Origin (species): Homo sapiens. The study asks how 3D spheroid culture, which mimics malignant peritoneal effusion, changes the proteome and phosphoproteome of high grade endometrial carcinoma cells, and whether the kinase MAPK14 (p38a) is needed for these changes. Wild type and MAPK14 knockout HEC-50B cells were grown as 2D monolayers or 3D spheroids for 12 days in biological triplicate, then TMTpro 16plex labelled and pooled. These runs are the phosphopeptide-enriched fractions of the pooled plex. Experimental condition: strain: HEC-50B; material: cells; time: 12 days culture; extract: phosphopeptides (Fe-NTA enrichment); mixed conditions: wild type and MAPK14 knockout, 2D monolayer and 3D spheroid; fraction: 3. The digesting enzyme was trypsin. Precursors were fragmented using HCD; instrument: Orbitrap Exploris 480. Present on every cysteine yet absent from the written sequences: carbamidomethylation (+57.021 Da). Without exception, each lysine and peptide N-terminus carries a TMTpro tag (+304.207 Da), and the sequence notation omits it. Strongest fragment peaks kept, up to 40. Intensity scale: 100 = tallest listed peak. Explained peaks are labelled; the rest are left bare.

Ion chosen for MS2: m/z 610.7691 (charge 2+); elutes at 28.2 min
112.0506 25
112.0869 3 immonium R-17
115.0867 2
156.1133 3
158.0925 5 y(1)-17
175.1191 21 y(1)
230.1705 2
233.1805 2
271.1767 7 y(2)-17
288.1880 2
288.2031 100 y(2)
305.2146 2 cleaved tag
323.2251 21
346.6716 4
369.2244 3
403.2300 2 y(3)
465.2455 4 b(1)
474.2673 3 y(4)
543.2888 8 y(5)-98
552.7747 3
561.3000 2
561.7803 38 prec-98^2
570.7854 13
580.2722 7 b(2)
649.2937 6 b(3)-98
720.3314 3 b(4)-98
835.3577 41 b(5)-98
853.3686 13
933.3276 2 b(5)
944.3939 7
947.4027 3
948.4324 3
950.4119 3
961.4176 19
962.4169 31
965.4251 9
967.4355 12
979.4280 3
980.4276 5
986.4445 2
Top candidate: CDS(ph)ADLR
Conf.: firm
Modified residues: phosphorylation on S3; Theoretical neutral mass: 1219.5229 Da; Explained intensity: 57%; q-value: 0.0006; From protein: Bcl-2-associated transcription factor 1 (BCLAF1, Q9NYF8); Location: 688-694; Organism: Homo sapiens